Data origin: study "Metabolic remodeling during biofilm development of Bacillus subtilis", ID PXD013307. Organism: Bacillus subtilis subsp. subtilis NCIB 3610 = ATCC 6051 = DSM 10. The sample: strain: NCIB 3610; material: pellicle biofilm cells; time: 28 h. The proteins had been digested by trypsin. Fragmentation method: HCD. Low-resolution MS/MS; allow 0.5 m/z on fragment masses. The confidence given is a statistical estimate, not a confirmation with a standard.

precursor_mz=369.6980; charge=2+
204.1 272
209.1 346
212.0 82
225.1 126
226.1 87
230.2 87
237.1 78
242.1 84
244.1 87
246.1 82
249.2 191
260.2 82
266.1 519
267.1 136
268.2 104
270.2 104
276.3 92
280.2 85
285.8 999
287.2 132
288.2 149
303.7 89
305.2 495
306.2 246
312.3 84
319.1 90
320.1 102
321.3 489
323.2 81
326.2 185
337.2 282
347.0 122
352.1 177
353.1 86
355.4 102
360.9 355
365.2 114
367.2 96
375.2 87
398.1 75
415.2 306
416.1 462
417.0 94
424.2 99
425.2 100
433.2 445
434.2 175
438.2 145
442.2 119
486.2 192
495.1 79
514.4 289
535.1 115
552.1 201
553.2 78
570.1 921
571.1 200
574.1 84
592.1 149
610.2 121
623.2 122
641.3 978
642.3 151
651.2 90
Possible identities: {"PAHQTGK": "99%"}
Molecular formula: C31H51N11O10; Calculated mass: 737.3820 Da; Precursor mass error: -0.8 ppm; Explained intensity: 41%; Cleavages seen: 5 of 6; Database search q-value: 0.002; Protein: Minor extracellular protease Vpr (vpr, P29141); Location: 657-663; Protein's organism: Bacillus subtilis
Peaks accounted for: 204.1 is y2 | 285.8 is y5++ | 305.2 is y3 | 321.3 is y6++ | 360.9 is precursor-H2O++ | 433.2 is y4 | 570.1 is y5 | 571.1 is y5 M+1 | 641.3 is y6 | 642.3 is y6 M+1